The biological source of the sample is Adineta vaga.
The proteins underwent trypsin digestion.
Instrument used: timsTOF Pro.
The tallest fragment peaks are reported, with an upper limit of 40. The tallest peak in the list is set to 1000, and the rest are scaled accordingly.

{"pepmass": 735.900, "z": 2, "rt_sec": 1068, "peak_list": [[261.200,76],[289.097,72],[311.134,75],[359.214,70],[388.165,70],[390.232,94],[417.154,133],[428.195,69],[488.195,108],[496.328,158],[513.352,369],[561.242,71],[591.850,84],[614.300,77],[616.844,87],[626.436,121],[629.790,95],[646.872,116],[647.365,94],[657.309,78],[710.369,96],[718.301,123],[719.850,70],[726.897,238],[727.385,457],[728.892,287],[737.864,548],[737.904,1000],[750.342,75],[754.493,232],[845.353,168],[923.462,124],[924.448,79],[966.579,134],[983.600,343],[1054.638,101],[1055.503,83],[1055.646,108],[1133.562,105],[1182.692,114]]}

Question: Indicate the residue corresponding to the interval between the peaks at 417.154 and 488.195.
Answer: The distance between the peaks is 71.041, which fits the residue mass of alanine (A), 71.037.

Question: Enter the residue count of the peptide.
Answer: 12 residues.

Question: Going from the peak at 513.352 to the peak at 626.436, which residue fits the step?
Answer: It works out to 113.084, which fits leucine or isoleucine (L/I) (residue mass 113.084).

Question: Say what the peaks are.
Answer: {"y(4)": 513.352, "y(5) +L": 626.436, "y(6) +Q": 754.493, "y(8) +TQ": 983.600, "y(9) +A": 1054.638, "y(10) +Q": 1182.692, "y(10)^2": 591.850, "b(2) +C(+57.02)Q": 289.097, "b(3) +Q": 417.154, "b(4) +A": 488.195, "b(7) +TQQ": 845.353, "b(9) +LP": 1055.503, "y(4)-17": 496.328, "y(8)-17": 966.579, "y(11)-18^2": 646.872, "y(11)-17^2": 647.365, "precursor-18^2": 726.897, "precursor-17^2": 727.385, "y(9) M+1": 1055.646}

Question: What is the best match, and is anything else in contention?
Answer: C(+57.02)QQATQQLPLKR - 99%

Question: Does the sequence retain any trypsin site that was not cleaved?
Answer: The chain stayed uncut after K11, which makes 1.

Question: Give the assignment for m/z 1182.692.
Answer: Identity of m/z 1182.692: y(10) - the last 10 residues (QATQQLPLKR), charge 1+.

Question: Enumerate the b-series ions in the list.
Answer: b2, b3, b4, b7 and b9.